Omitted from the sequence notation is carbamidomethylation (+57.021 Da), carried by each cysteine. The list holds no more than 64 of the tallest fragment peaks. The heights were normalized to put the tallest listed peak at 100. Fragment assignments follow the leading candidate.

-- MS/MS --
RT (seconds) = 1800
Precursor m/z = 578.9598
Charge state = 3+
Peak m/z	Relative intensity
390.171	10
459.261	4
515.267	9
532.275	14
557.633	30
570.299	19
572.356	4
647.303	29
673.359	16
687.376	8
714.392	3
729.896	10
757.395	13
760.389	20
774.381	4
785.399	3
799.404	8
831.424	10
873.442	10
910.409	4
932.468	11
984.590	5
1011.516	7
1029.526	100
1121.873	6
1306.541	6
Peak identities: 390.171 b3, 515.267 y9^2, 532.275 y4, 647.303 y5, 673.359 y12^2, 729.896 y13^2, 760.389 y6, 831.424 y7, 932.468 y8, 1011.516 y9-18, 1029.526 y9
Candidates, best first:
  M(+15.99)EITSKPTALDELDR [99%]
Mass error: +4.0 ppm
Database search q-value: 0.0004
Precursor neutral mass: 1733.858 Da
Order not fixed by the main ion series: M1-E2, T4-K6, E12-R15

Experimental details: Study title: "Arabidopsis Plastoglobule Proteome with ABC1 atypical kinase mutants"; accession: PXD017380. The origin of the sample is Arabidopsis thaliana. Sample conditions: strain: Col-0; time: 2.5 weeks growth; medium: soil, 16 hour photoperiod. Digest: trypsin. Acquisition was done on Q Exactive.